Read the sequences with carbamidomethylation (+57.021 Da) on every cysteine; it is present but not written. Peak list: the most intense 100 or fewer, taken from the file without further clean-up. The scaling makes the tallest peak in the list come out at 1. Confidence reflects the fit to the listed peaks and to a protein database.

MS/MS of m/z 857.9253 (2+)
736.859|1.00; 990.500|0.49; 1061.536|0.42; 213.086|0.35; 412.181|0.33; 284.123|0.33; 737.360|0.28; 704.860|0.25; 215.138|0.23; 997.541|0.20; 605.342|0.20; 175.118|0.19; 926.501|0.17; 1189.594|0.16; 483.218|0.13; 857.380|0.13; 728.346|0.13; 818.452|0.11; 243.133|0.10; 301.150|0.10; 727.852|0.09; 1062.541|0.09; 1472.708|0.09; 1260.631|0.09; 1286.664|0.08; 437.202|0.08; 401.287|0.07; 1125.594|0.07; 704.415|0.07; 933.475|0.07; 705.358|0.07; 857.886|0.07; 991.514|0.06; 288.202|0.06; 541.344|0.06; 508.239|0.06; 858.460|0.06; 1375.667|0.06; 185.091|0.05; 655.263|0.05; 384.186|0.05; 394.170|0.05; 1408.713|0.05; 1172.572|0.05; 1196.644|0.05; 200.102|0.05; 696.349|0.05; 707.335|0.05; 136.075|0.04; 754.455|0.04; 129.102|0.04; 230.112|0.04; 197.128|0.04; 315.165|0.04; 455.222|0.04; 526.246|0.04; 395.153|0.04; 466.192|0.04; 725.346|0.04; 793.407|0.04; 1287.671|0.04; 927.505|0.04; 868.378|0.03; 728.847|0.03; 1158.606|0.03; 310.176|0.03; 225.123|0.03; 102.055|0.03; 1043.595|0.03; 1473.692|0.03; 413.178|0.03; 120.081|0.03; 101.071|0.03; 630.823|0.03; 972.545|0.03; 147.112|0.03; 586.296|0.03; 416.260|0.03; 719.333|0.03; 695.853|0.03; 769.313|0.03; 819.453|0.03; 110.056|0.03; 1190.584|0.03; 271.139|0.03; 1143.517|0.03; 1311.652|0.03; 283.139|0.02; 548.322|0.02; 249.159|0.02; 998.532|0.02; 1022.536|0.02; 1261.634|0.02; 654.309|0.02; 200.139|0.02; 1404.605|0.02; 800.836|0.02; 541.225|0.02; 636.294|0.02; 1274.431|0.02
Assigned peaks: y1 at 175.118 | y2 at 288.202 | y3 at 401.287 | y4 at 548.322 | y5 at 605.342 | y6 at 704.415 | y7 at 818.452 | y8 at 933.475 | y9 at 990.500 | y10 at 1061.536 | y11 at 1189.594 | y12 at 1260.631 | y12++ at 630.823 | y13 at 1375.667 | y14 at 1472.708 | y14++ at 736.859 | y15++ at 793.407 | b2 at 243.133 | b5 at 526.246 | b6 at 654.309 | b7 at 725.346 | y5-CH4SO at 541.344 | y7-CH4SO at 754.455 | y9-CH4SO at 926.501 | y10-CH4SO at 997.541 | y11-CH4SO at 1125.594 | y11-NH3 at 1172.572 | y11-H2O++ at 586.296 | y13-CH4SO at 1311.652 | y14-CH4SO at 1408.713 | y14-CH4SO++ at 704.860 | y14-H2O++ at 727.852 | y14-NH3++ at 728.346 | b2-H2O at 225.123 | b4-H2O at 437.202 | b5-H2O at 508.239 | b6-H2O at 636.294 | b7-H2O at 707.335 | a1 at 102.055 | a2 at 215.138 | internal-PD-CO at 185.091 | internal-AQ at 200.102 | internal-PD at 213.086 | internal-AQA at 271.139 | internal-PDA at 284.123 | internal-PDAQ at 412.181 | internal-PDAQA at 483.218 | imm(Q) at 101.071 | y14-CH4SO++ isotope at 705.358 | y14-NH3++ isotope at 728.847 | y14++ isotope at 737.360 | y7 isotope at 819.453 | y9-CH4SO isotope at 927.505 | y10 isotope at 1062.541 | y12 isotope at 1261.634
Top candidate: ELPDAQAGDNVGM[Oxidation]LLR 0.99
Mods: oxidation on M13; Elemental formula: C71H119N21O26S; Matched intensity: 79%; Backbone bonds with an ion: 15 of 15; Precursor neutral mass: 1713.836 Da; Order taken from the database: none

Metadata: Sample from Marchantia polymorpha. Sample conditions: run type: fraction series; material: thallus with rhizoids; pooled conditions: Tak-1, Tak-2, Mpfer-1, Mpmri-1; extract: strong cation exchange fractionation; fraction: SCX fraction 6. Protein cleavage by trypsin. The instrument was Q Exactive Plus, and the fragmentation method was HCD.